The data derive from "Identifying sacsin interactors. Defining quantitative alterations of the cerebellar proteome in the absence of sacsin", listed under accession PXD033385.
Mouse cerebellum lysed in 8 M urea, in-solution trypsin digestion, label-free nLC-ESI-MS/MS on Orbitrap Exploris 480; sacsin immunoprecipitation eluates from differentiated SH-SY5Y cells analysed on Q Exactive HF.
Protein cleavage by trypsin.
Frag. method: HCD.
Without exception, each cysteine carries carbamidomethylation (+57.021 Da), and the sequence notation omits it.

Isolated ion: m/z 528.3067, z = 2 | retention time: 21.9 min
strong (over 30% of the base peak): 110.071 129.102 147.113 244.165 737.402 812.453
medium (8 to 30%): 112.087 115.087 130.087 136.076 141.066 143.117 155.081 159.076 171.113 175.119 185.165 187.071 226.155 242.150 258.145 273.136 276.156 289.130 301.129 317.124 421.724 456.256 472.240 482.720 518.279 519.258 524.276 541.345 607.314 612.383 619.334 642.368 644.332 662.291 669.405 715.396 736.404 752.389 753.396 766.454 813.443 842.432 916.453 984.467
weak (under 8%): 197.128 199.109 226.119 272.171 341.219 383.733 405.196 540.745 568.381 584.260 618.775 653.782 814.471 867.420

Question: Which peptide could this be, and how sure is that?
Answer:
  GLAVKVEDPK - secure, 99%

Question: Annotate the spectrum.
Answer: 129.102 [y1-H2O+]; 130.087 [y1-NH3+]; 143.117 [a2+]; 147.113 [y1+]; 171.113 [b2+]; 226.155 [b5-H2O++]; 242.150 [b3+]; 244.165 [y2+]; 341.219 [b4+]; 472.240 [internal KVED]; 568.381 [b6+]; 715.396 [y6+]; 812.453 [b8+]; 814.471 [y7+]

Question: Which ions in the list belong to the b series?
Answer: b2, b3, b4, b6 and b8.

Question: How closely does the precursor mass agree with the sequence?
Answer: The calculated value is m/z 528.3084, and the resulting error is -3.2 ppm.